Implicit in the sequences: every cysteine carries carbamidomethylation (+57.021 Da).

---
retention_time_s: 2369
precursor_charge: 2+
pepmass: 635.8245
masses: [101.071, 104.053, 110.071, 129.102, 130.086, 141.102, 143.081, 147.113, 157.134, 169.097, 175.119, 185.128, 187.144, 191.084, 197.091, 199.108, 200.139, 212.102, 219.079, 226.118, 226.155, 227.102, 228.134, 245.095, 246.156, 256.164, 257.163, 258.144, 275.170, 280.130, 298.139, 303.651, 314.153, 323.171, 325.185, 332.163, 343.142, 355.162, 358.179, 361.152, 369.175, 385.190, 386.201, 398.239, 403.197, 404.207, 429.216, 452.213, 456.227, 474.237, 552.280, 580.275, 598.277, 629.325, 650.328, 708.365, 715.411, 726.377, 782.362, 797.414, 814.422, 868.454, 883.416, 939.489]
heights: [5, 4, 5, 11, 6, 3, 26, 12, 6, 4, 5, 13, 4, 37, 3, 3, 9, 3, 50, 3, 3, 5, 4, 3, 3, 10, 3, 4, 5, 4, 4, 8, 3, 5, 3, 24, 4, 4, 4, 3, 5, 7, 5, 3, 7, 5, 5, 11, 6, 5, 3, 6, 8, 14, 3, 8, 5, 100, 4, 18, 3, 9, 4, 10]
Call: SMLAAAPPQEQK
Estimated confidence: 99%
Alternatives: none
Mods: none; Elemental formula: C54H91N15O18S; Calculated monoisotopic mass: 1269.6387 Da; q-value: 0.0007
Fragment assignments: 101.071 (immonium Q), 104.053 (immonium M), 129.102 (y(1)-H2O), 130.086 (y(1)-NH3), 141.102 (int(AP-CO)), 143.081 (int(AA)), 147.113 (y(1)), 157.134 (int(LA-CO)), 169.097 (int(AP)), 185.128 (int(LA)), 191.084 (a(2)), 219.079 (b(2)), 226.118 (int(PQ)), 256.164 (int(LAA)), 257.163 (y(2)-H2O), 258.144 (y(2)-NH3), 275.170 (y(2)), 314.153 (b(3)-H2O), 323.171 (int(PPQ)), 332.163 (b(3)), 355.162 (int(PQE)), 385.190 (b(4)-H2O), 386.201 (y(3)-H2O), 403.197 (b(4)), 452.213 (int(PPQE)), 456.227 (b(5)-H2O), 474.237 (b(5)), 580.275 (int(PPQEQ)), 629.325 (y(5)), 708.365 (y(6)-H2O), 726.377 (y(6)), 797.414 (y(7)), 868.454 (y(8)), 939.489 (y(9))

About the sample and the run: Organisms in this study: Caenorhabditis elegans and Homo sapiens. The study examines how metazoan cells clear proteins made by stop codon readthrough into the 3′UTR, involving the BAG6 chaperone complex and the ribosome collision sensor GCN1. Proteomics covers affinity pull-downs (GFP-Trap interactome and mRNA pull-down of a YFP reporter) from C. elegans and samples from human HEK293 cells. Cleaved with trypsin. The instrument was Q Exactive HF, and the fragmentation method was HCD.